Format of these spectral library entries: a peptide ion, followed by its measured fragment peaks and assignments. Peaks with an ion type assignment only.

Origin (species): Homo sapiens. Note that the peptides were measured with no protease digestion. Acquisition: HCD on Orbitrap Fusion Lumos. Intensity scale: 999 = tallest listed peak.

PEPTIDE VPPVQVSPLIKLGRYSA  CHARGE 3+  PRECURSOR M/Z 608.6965
136.076,57 [immonium Y]
169.134,294 [a(2)]
187.107,51 [internal VS]
197.128,189 [b(2)]
199.181,51 [internal LI-CO]
227.175,61 [internal LI]
228.134,43 [internal VQ]
294.181,40 [b(3)]
325.187,128 [internal PVQ]
397.731,66 [y(7)^2]
511.287,40 [internal PVQVS]
543.322,112 [y(15)^3]
553.273,104 [y(5)]
559.341,42 [y(10)^2]
575.674,999 [y(16)^3]
652.392,54 [y(12)^2]
666.357,215 [y(6)]
707.911,77 [y(13)-NH3^2]
716.421,189 [y(13)^2]
765.953,118 [y(14)^2]
794.453,200 [y(7)]
814.481,735 [y(15)^2]
863.005,90 [y(16)^2]
907.536,54 [y(8)]
1117.673,194 [y(10)]
1204.706,181 [y(11)]
1303.769,74 [y(12)]
Posterior probability: 0.99